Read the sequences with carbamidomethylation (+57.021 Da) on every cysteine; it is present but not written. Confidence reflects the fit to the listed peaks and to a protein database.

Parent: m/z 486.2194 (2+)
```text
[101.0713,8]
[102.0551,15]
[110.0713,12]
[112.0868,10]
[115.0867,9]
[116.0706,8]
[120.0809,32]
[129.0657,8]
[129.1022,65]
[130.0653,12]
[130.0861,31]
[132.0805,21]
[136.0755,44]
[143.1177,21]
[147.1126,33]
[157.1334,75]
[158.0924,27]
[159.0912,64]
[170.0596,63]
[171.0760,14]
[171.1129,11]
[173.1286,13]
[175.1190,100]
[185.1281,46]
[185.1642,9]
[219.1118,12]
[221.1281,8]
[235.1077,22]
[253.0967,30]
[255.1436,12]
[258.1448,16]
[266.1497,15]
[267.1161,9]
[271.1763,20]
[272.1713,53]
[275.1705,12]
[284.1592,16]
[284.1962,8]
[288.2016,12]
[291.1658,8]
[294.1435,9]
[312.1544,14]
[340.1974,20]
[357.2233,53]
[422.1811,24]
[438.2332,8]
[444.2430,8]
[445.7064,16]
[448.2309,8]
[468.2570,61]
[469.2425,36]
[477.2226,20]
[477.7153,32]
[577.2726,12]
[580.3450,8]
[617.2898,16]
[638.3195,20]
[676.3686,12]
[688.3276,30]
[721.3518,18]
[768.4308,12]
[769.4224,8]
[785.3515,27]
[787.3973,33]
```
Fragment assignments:
102.0551 E immonium
120.0809 F immonium
129.1022 y1-H2O
130.0861 y1-NH3
147.1126 y1
159.0912 W immonium
258.1448 y2-H2O
638.3195 y5
721.3518 y6-CH4SO
785.3515 y6
Candidate peptides:
  WM[+15.9949]TNFEK [good]
Formula: C44H62N10O13S
Calculated monoisotopic mass: 970.4219 Da
Error: +2.5 ppm
Matched intensity: 21%
Neutral mass: 970.424 Da
Order not fixed by the main ion series: T3-E6

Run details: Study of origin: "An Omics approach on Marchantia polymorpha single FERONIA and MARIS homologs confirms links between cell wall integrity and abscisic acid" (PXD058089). Material from Marchantia polymorpha was analysed. Sample conditions: run type: fraction series; material: thallus with rhizoids; pooled conditions: Tak-1, Tak-2, Mpfer-1, Mpmri-1; extract: strong cation exchange fractionation; fraction: SCX fraction 7. Protease for the digest: trypsin. Measured on Q Exactive Plus (HCD).